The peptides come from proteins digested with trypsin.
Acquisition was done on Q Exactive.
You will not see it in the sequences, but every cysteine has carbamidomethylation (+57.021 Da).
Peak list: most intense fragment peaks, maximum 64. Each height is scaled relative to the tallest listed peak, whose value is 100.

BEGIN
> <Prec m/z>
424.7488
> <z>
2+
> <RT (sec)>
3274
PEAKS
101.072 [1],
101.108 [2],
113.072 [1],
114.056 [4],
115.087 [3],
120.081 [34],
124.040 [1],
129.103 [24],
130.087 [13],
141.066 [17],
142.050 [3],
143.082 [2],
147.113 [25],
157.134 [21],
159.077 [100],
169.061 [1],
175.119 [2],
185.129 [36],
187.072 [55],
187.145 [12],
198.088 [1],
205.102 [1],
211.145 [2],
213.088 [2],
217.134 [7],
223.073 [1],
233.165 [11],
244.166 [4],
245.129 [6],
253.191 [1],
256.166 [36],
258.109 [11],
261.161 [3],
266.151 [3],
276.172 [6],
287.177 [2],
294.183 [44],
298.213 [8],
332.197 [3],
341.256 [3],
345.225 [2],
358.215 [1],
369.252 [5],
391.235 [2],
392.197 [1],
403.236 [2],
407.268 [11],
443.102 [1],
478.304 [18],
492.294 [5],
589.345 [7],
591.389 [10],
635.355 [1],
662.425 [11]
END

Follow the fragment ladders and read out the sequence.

Precursor: m/z 424.7488; charge: 2+; neutral mass: 847.483 Da.

y ladder as read from the C-terminus, with water plus a proton (19.018) as the base:
y1 147.113: +128.095 = K
y2 294.183: +147.070 = F
y3 407.268: +113.085 = L/I
y4 478.304: +71.036 = A
y5 591.389: +113.085 = L/I
y6 662.425: +71.036 = A
Remaining mass between the last y ion and MH+: 186.07 = a gap that fits W, or A + D, or E + G (order open)

b ladder from the N-terminus, baseline proton = 1.007:
b 187.072: +186.065 = a gap that fits W, or A + D, or E + G (order open)
b 258.109: +71.037 = A

From these steps alone: (186.065 Da)ALALFK. L stands for leucine or isoleucine, which have the same mass.

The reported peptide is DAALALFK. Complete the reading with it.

Gap 186.065 -> DA (186.064)
The whole peptide comes to 847.480 Da, against 847.483 measured.

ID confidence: secure
Explained peaks: 159.077 (a2); 187.072 (b2); 294.183 (y2); 185.129 (int AL); 256.166 (int AAL); 120.081 (Imm-F); 147.113 (y1); 129.103 (y1-H2O); 157.134 (int AL-CO); 478.304 (y4); 130.087 (y1-NH3); 407.268 (y3); 258.109 (b3); 662.425 (y6); 591.389 (y5); 298.213 (int LAL); 276.172 (y2-H2O); 369.252 (int ALAL); 332.197 (int ALF); 115.087 (int AA-CO); 143.082 (int AA); 101.108 (Imm-K); 169.061 (b2-H2O)
Likely interfering peptide: FIPFGIR (2+), giving 175.119 (y1); 261.161 (b2); 345.225 (y3); 358.215 (b3); 492.294 (y4); 589.345 (y5)